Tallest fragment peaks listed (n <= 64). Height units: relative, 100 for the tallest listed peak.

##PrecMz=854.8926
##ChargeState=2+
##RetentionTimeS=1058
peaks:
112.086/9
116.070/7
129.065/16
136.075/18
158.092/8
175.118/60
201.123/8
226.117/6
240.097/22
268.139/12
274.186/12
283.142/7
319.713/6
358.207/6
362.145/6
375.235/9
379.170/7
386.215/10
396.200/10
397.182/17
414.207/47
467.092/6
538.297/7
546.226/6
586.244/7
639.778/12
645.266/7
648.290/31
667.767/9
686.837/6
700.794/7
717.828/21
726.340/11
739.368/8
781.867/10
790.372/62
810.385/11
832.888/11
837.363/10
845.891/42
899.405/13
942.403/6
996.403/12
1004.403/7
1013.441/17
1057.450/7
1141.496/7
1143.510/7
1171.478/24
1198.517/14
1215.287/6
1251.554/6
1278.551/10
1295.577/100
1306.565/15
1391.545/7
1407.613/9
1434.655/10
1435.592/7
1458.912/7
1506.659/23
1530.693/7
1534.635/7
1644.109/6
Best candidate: EQRPGQNC(cam)SNYTVR - very strong, 99%
PTMs: carbamidomethylation on C8; Calculated monoisotopic mass: 1707.7747 Da; Share of listed intensity explained: 75%; Backbone bonds with an ion: 13 of 13; Observed mass: 1707.771 Da; Order not shown by the fragments: none
Marked peaks: 1295.577: y11, 790.372: y13^2, 175.118: y1, 414.207: b3, 845.891: precursor-18^2, 648.290: y11^2, 1171.478: b10, 240.097: b2-18, 717.828: y12-17^2, 136.075: immonium Y, 1013.441: y8, 397.182: b3-17, 1198.517: y10, 899.405: y7, 274.186: y2, 639.778: y11-17^2, 996.403: y8-17, 810.385: b7, 726.340: y12^2, 1278.551: y11-17, 386.215: a3, 781.867: y13-17^2, 1434.655: y12-17, 396.200: b3-18, 112.086: immonium R-17, 667.767: b11^2, 375.235: y3, 739.368: y6, 201.123: int TV, 158.092: y1-17, 538.297: y4, 1141.496: y9, 1435.592: b12, 586.244: b10^2, 1057.450: b9, 358.207: y3-17

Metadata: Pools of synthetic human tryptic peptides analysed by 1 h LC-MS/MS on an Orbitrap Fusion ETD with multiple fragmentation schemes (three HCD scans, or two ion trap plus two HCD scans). Sample conditions: run type: standard. Peptide fragmentation: HCD. These are synthetic peptides, not a digest.